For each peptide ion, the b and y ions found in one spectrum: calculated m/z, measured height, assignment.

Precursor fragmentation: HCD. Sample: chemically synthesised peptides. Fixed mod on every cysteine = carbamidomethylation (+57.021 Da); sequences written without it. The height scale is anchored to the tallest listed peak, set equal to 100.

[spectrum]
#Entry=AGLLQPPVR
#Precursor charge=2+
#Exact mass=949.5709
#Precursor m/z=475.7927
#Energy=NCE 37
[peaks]
129.066/2 = b2,
175.119/12 = y1,
234.650/4 = y4^2+,
242.150/39 = b3,
274.187/1 = y2,
355.234/4 = b4,
371.240/8 = y3,
468.293/100 = y4,
596.352/30 = y5,
709.436/23 = y6,
822.520/2 = y7,
879.541/3 = y8

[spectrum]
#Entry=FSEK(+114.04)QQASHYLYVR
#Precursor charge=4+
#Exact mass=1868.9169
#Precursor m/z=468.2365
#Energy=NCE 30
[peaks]
175.119/27 = y1,
235.108/27 = b2,
274.187/16 = y2,
303.648/8 = b4^2+,
364.150/5 = b3,
367.677/11 = b5^2+,
425.732/51 = y6^2+,
437.251/63 = y3,
467.225/52 = b7^2+,
469.248/37 = y7^2+,
502.932/9 = y11^3+,
504.767/71 = y8^2+,
550.335/74 = y4,
568.796/26 = y9^2+,
574.957/11 = y13^3+,
632.825/17 = y10^2+,
713.398/100 = y5,
753.894/13 = y11^2+,
850.457/20 = y6,
933.442/15 = b7,
937.489/16 = y7,
1008.526/9 = y8,
1136.585/6 = y9

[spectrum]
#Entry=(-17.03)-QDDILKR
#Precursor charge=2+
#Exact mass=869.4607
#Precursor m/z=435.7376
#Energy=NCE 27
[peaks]
175.119/33 = y1,
227.066/5 = b2,
265.195/34 = y4^2+,
303.214/55 = y2,
322.708/33 = y5^2+,
342.093/13 = b3,
380.222/5 = y6^2+,
416.298/100 = y3,
455.177/23 = b4,
529.382/10 = y4,
568.261/2 = b5,
644.409/5 = y5

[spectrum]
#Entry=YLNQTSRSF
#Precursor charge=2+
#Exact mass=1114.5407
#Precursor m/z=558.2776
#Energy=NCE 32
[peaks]
166.086/6 = y1,
253.118/3 = y2,
277.155/20 = b2,
391.198/4 = b3,
409.219/3 = y3,
420.204/2 = y7^2+,
476.746/1 = y8^2+,
496.251/14 = y4,
519.256/1 = b4,
597.299/26 = y5,
707.336/3 = b6,
725.358/21 = y6,
839.401/100 = y7,
952.485/14 = y8